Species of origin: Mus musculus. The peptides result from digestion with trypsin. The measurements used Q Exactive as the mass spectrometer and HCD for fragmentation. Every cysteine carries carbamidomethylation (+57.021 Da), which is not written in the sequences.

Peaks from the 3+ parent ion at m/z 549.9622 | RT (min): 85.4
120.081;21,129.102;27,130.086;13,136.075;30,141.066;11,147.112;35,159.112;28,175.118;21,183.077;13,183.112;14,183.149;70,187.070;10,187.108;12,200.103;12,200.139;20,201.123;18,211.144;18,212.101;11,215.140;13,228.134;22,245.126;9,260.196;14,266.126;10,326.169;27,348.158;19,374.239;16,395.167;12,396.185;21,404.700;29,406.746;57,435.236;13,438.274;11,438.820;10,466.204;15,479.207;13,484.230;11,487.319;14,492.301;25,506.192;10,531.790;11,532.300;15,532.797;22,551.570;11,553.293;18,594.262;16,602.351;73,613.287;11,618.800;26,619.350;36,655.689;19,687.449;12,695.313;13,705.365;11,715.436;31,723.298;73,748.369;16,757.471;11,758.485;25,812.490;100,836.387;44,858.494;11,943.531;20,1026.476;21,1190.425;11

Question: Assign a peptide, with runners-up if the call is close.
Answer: AQEHQELPLDLNLK
Posterior probability: 99%
Other contenders: none close

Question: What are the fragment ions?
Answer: 147.112 is y1, 260.196 is y2, 374.239 is y3, 487.319 is y4, 602.351 is y5, 715.436 is y6, 812.490 is y7, 406.746 is y7^2, 200.103 is b2, 466.204 is b4, 594.262 is b5, 723.298 is b6, 836.387 is b7, 129.102 is y1-H2O, 130.086 is y1-NH3, 183.077 is b2-NH3, 695.313 is a6, 326.169 is int(PLD), 395.167 is int(QEH), 553.293 is int(PLDLN)

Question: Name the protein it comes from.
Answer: Retinal guanylyl cyclase 1 (Gucy2e, P52785), residues 331 to 344.

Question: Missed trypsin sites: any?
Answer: The peptide contains none.

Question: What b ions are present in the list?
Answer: b2, b4, b5, b6 and b7.